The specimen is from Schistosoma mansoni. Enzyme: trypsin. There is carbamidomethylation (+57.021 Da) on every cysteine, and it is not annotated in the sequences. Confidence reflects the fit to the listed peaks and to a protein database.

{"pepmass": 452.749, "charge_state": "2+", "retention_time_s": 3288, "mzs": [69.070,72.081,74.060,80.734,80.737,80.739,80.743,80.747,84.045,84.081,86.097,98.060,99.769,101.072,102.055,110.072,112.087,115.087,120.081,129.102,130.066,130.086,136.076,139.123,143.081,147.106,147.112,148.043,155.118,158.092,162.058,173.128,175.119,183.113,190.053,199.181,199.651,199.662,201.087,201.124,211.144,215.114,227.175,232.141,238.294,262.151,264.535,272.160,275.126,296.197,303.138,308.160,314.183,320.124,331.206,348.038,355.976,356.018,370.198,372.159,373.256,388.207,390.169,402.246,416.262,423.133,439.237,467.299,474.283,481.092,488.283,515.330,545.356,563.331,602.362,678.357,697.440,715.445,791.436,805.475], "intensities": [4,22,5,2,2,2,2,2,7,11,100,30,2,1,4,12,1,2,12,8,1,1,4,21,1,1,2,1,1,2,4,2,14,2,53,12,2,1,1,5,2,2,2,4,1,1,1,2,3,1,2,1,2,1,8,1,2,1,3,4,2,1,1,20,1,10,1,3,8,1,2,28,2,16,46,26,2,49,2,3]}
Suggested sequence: (ac)-M(ox)LSLAVGR
How sure: confident, 99%
Other possibilities: n/a
Modifications: acetylation on the N-terminus and oxidation on M1; Chemical formula: C38H69N11O12S; Calculated mass: 903.4848 Da; Cleavages seen: 7 of 7; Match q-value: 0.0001; Protein match: dolichyl-diphosphooligosaccharide--protein glycotransferase (G4LZ93); Location: 1-8; Species: Schistosoma mansoni; Neutral mass: 903.483 Da
What each peak is: 175.119 y1 | 232.141 y2 | 331.206 y3 | 402.246 y4 | 515.330 y5 | 602.362 y6 | 715.445 y7 | 190.053 b1 | 303.138 b2 | 390.169 b3 | 158.092 y1-17 | 215.114 y2-17 | 314.183 y3-17 | 697.440 y7-18 | 372.159 b3-18 | 162.058 a1 | 173.128 int(LS-28) | 183.113 int(LS-18) | 201.124 int(LS) | 272.160 int(SLA) | 72.081 imm V | 86.097 imm L/I | 112.087 imm R-17
Another precursor seems to contribute: IIDFGLAR, charge 2, m/z 452.77; its peaks: 227.175 b2 | 416.262 y4 | 563.331 y5 | 678.357 y6 | 791.436 y7